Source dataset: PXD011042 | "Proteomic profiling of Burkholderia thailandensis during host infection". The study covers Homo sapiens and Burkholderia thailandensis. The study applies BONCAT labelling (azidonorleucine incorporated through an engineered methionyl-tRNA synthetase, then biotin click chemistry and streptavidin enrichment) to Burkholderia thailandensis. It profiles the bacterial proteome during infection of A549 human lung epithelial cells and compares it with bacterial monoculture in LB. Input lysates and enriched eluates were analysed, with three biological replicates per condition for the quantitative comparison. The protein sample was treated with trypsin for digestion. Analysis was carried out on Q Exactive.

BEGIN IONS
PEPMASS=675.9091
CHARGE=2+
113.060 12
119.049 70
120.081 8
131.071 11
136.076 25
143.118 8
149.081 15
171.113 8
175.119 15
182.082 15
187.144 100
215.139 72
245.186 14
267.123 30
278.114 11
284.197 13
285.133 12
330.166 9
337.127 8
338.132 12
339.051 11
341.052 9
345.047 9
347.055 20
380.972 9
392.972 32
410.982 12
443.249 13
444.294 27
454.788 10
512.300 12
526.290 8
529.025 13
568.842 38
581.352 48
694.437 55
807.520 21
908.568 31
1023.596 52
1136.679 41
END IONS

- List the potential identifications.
  TLLDTILHGVIR (near certain)

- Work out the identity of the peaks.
  175.119: y1, 187.144: a2, 215.139: b2, 330.166: int. LDT, 443.249: b4, 444.294: y4, 454.788: y8^2+, 512.300: y9^2+, 526.290: b5-18, 568.842: y10^2+, 581.352: y5, 694.437: y6, 807.520: y7, 908.568: y8, 1023.596: y9, 1136.679: y10

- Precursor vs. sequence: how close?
  By calculation the m/z is 675.9088, which means an error of +0.4 ppm.

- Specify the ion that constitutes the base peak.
  At m/z 187.144: a2, corresponding to the first 2 residues (TL), charge 1+, minus CO.

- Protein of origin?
  Transcription antitermination protein NusB (nusB, Q2SYC5, Burkholderia thailandensis), residues 46 to 57.